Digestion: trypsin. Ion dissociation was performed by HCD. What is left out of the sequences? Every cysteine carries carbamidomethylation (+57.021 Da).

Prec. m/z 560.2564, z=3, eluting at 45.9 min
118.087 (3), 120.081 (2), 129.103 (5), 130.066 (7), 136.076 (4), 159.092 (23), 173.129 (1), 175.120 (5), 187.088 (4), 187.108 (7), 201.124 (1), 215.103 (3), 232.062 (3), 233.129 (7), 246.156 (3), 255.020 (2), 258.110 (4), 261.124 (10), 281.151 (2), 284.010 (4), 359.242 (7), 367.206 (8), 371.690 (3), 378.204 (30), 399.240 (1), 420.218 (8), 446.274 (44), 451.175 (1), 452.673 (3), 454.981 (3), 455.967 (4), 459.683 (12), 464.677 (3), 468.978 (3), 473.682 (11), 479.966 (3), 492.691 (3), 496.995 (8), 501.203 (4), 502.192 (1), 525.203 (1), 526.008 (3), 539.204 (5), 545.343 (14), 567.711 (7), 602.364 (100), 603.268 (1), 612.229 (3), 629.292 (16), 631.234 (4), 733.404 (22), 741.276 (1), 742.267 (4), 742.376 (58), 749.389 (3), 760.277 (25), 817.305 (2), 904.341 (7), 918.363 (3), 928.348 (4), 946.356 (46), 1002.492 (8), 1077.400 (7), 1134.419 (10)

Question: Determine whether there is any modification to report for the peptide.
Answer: The answer is no.

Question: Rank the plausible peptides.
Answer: EDRDDEWMGVSLAR 99%

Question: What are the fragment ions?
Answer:
159.092  imm W
173.129  int. SL-CO
175.120  y1
187.108  int. VS
201.124  int. SL
246.156  y2
359.242  y3
367.206  y7++
446.274  y4
464.677  b7-H2O++
473.682  b7++
502.192  int. DRDD
539.204  b8++
545.343  y5
567.711  b9++
602.364  y6
631.234  b5
733.404  y7
742.267  b6-H2O
760.277  b6
918.363  a7
928.348  b7-H2O
946.356  b7
1077.400  b8
1134.419  b9

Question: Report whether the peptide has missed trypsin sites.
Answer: 1, located after R3.

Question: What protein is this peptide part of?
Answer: Integrin alpha-9 (ITGA9, Q13797), residues 118 to 131.

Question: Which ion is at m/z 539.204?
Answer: Identity of m/z 539.204: b8++ - the first 8 residues (EDRDDEWM), charge 2+.

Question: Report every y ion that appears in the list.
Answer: y1, y2, y3, y4, y5, y6 and y7.